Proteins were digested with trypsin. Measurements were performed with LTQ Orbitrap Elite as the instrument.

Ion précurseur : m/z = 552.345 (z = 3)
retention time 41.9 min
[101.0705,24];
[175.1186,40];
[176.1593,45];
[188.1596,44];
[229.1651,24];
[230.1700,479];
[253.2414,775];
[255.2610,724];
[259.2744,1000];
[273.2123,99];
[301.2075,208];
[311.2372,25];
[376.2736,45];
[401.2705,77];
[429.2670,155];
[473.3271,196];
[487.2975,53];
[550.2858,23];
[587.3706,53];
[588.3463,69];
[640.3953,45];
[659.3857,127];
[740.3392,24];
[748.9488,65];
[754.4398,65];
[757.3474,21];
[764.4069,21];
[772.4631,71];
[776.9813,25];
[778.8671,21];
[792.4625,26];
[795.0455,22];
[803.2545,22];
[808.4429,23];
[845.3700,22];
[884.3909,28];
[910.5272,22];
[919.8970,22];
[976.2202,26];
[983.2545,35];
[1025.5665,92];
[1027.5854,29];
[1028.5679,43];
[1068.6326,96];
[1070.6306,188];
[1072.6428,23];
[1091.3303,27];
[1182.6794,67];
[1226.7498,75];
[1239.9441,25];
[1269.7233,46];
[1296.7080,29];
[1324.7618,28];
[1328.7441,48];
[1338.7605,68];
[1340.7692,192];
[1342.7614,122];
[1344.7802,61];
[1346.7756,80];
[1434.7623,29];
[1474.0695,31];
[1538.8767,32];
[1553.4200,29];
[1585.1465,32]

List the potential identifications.
[+229.1629]-AQPAGGK[+229.1629]NPK[+229.1629]
Match confidence: 98%

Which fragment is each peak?
376.2736	y1
473.3271	y2
587.3706	y3
1226.7498	y8
301.2075	b1
429.2670	b2
1182.6794	b8
273.2123	a1
401.2705	a2
101.0705	immonium Q
230.1700	intact tag

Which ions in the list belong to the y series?
y1, y2, y3 and y8.